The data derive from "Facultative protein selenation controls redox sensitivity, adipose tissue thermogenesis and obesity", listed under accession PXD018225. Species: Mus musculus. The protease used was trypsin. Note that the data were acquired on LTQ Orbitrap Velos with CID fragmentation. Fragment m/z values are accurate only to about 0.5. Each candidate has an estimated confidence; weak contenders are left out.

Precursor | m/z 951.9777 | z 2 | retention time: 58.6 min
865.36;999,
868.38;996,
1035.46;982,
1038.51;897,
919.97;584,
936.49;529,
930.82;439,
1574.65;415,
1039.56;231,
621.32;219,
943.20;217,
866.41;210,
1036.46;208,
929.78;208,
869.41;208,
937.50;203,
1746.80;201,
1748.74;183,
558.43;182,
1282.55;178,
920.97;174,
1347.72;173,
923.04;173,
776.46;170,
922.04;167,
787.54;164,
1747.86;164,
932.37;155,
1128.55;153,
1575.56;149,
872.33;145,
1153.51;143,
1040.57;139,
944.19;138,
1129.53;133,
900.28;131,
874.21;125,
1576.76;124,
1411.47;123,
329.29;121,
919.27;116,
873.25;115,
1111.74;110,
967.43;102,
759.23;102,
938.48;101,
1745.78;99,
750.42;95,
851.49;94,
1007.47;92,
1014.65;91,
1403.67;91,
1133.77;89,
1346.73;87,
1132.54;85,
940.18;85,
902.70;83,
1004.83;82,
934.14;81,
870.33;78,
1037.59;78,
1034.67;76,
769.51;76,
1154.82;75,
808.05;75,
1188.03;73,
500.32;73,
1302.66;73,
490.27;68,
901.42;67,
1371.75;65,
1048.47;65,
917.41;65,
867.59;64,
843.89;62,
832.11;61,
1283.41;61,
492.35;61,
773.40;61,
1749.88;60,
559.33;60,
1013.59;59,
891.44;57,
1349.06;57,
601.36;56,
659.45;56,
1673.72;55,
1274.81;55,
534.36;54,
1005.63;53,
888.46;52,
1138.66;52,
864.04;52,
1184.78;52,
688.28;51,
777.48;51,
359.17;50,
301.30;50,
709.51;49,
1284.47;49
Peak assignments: a1 (301.30), b1 (329.29), b2 (492.35), y3 (500.32), y4 (601.36), b3 (621.32), b4 (750.42), b5 (865.36), b5 isotope (866.41), y7 (868.38), y7 isotope (869.41), b6 (936.49), b6 isotope (937.50), p-H2O^2+ (943.20), y8 (967.43), a7 (1007.47), b7 (1035.46), b7 isotope (1036.46), y9 (1038.51), y9 isotope (1039.56), b8 (1132.54), y10 (1153.51), y11 (1282.55), y11 isotope (1283.41), b10 (1302.66), b11 (1403.67), y12 (1411.47), y13 (1574.65), y13 isotope (1575.56)
Candidate: [TMT6plex]-VYEEDAVPGLTPC[Nethylmaleimide]R (confidence 99%)
Mods: a TMT 6/10/11-plex tag on the N-terminus and N-ethylmaleimide on C13; Elemental formula: C81[13C]4H132N19[15N]O27S; Monoisotopic mass: 1901.9396 Da; Mass error: +0.7 ppm; Matched intensity: 51%; Backbone bonds with an ion: 10 of 13; Source protein: Cytochrome b-c1 complex subunit 1, mitochondrial (Uqcrc1, Q9CZ13); Location: 256-269; Taxon: Mus musculus; Observed mass: 1901.941 Da; Order taken from the database: G9-L10, P12-R14